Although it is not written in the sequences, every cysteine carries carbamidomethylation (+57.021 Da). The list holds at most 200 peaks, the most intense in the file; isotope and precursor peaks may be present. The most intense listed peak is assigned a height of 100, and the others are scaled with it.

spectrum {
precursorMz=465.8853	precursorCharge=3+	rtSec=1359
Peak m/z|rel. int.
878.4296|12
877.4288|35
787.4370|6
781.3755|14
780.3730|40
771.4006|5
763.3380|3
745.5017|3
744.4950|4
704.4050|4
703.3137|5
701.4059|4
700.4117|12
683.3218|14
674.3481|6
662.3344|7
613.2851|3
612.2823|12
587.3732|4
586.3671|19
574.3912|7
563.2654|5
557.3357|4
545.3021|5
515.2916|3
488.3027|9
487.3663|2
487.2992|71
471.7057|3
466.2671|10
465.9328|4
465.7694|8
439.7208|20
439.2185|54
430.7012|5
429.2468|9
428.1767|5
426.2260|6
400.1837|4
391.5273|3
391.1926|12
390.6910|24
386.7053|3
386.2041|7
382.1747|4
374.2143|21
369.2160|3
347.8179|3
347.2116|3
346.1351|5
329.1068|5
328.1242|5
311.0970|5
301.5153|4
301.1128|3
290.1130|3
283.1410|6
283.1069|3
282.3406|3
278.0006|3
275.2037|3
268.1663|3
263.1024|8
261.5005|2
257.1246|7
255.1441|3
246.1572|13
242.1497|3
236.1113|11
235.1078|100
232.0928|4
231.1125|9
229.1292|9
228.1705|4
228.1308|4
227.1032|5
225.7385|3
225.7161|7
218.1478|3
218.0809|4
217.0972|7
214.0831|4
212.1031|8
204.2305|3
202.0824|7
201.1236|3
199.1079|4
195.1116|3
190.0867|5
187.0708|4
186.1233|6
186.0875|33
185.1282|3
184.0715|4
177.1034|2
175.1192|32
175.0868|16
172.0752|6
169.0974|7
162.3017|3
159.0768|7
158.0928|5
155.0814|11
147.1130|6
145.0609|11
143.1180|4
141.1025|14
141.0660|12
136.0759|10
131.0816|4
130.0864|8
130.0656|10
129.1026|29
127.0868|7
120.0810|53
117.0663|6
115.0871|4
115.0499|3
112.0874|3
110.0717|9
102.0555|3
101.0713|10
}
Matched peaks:
imm(E)	102.0555
imm(H)	110.0717
imm(R-NH3)	112.0874
imm(F)	120.0810
y1-NH3	158.0928
y1	175.1192
internal GGA	186.0875
a2	235.1078
a2 isotope	236.1113
internal GGAA	257.1246
b2	263.1024
internal GEN	301.1128
y7-NH3²⁺	382.1747
y7²⁺	390.6910
y7²⁺ isotope	391.1926
y8-NH3²⁺	430.7012
y8²⁺	439.2185
y8²⁺ isotope	439.7208
y5	612.2823
y5 isotope	613.2851
y6	683.3218
y7	780.3730
y7 isotope	781.3755
y8	877.4288
y8 isotope	878.4296
Possible sequences:
#1 DFGGAAPPAGENHR - 99%
Modifications: none
Chemical formula: C59H86N20O20
Theoretical neutral mass: 1394.6327 Da
Precursor mass error: +1.0 ppm
Neutral mass: 1394.634 Da
Order not fixed by the main ion series: D1-F2, G3-A6, G10-H13

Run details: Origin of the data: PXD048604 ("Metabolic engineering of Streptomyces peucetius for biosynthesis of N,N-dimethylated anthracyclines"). The material is from Streptomyces peucetius subsp. caesius. The digest was prepared with trypsin. MS2 spectra: HCD, acquired on Q Exactive HF.